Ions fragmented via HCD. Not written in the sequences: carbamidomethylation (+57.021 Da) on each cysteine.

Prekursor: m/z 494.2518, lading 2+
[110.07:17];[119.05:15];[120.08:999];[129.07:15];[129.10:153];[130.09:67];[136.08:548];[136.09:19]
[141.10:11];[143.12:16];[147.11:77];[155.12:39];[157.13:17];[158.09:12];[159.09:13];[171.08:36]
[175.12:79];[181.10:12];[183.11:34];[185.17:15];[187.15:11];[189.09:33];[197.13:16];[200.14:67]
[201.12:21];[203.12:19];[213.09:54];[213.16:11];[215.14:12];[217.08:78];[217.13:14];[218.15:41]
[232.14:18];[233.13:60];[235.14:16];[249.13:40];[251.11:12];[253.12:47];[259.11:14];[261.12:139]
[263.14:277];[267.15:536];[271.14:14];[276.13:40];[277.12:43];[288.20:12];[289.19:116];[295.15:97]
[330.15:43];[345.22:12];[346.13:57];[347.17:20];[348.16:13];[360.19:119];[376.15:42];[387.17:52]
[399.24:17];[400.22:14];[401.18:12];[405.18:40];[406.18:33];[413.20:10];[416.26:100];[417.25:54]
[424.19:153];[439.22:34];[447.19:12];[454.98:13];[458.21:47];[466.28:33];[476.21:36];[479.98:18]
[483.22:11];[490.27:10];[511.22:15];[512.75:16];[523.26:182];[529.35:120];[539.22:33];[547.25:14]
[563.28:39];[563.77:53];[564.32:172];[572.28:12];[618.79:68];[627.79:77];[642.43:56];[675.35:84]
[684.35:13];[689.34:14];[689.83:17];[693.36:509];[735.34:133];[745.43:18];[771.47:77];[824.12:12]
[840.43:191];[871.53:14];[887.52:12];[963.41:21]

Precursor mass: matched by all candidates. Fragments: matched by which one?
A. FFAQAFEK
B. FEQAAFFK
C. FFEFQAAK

C. Matches among the b and y ions: 4 for A, 6 for B and 9 for C.

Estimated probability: 0.99
Peak labels:
120.08: imm. F
267.15: a(2)
693.36: y(6)
840.43: y(7)
564.32: y(5)
129.10: y(1)-H2O
424.19: b(3)
289.19: y(3)
295.15: b(2)
675.35: y(6)-H2O
147.11: y(1)
200.14: y(2)-H2O
130.09: y(1)-NH3
417.25: y(4)
387.17: internal EFQ-H2O
277.12: internal FE
218.15: y(2)
249.13: internal FE-CO
276.13: internal FQ
405.18: internal EFQ
476.21: internal EFQA
406.18: b(3)-H2O
201.12: y(2)-NH3
347.17: internal FQA
399.24: y(4)-H2O
259.11: internal FE-H2O
400.22: y(4)-NH3
271.14: internal QAA